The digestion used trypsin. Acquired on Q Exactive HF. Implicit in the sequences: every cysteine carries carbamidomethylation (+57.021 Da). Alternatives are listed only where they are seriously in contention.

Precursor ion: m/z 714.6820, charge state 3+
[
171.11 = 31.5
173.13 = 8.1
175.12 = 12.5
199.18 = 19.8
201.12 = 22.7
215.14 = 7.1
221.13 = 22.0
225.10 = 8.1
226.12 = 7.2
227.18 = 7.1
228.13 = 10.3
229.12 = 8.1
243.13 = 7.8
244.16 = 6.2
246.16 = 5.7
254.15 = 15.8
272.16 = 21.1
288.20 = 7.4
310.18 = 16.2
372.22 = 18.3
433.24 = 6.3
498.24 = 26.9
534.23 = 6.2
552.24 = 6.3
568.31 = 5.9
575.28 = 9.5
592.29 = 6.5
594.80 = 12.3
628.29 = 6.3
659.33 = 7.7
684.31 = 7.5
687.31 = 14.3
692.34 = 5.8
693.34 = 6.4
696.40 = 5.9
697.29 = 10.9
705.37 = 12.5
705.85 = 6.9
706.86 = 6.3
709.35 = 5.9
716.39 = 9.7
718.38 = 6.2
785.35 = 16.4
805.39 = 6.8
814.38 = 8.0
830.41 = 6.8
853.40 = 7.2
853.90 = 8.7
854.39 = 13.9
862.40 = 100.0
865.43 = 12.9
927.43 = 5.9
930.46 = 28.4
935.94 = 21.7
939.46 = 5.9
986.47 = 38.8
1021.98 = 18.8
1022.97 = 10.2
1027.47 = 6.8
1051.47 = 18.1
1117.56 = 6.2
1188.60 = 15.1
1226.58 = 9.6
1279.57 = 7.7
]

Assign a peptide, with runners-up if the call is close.
VATFPNVRDDNKTADGMYK
Certainty: very high, 99%

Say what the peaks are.
310.18: y2 +YK; 498.24: y4 +GM; 684.31: y6 +AD; 785.35: y7 +T; 1027.47: y9 +NK; 862.40: y15 2+; 935.94: y16 2+ +F; 986.47: y17 2+ +T; 1021.98: y18 2+ +A; 171.11: b2 +VA; 272.16: b3 +T; 853.40: y15-H2O 2+; 853.90: y15-NH3 2+; 927.43: y16-NH3 2+; 254.15: b3-H2O; 814.38: b15-NH3 2+; 244.16: a3; 854.39: y15-NH3 2+ isotope